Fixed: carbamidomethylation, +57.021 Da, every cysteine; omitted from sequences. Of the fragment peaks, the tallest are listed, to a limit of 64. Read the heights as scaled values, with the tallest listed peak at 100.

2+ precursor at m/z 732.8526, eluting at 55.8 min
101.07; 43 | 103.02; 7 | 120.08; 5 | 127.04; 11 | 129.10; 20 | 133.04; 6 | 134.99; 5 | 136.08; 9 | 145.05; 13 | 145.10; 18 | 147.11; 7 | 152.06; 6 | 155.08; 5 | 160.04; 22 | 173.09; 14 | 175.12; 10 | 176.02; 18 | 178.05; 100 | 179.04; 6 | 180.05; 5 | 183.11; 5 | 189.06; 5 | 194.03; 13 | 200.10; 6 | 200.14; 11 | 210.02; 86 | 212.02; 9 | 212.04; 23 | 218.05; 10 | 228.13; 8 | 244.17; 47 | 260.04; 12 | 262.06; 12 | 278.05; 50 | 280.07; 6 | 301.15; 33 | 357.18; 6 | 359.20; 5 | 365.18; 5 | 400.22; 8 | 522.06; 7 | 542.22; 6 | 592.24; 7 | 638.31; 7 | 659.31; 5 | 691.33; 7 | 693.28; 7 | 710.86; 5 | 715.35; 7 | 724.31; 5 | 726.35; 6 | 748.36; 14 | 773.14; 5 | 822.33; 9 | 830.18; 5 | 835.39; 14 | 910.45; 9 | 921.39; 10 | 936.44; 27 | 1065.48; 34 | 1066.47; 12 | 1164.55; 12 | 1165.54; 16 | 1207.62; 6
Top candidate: TAQVETSGGQFDPK (very strong)
Theoretical neutral mass: 1463.6892 Da; Precursor error: +1.0 ppm; Intensity explained: 37%; Backbone bonds with an ion: 10 of 13; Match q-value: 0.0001; Precursor neutral mass: 1463.691 Da; Order not fixed by the main ion series: T1-A2, G9-F11
Peaks accounted for: imm(Q) at 101.07 | imm(F) at 120.08 | y1-H2O at 129.10 | a2 at 145.10 | y1 at 147.11 | b2-H2O at 155.08 | b2 at 173.09 | y2 at 244.17 | b3 at 301.15 | int QVE at 357.18 | y3 at 359.20 | b4 at 400.22 | y12-NH3(2+) at 638.31 | y6 at 691.33 | y7 at 748.36 | y8 at 835.39 | y9 at 936.44 | y10 at 1065.48 | y11 at 1164.55 | y11 13C at 1165.54

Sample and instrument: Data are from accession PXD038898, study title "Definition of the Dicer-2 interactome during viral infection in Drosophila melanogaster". The sample comes from Drosophila melanogaster. The sample: material: whole adult flies; extract: anti-GFP immunoprecipitate. Protease used: trypsin. MS instrument: Q Exactive.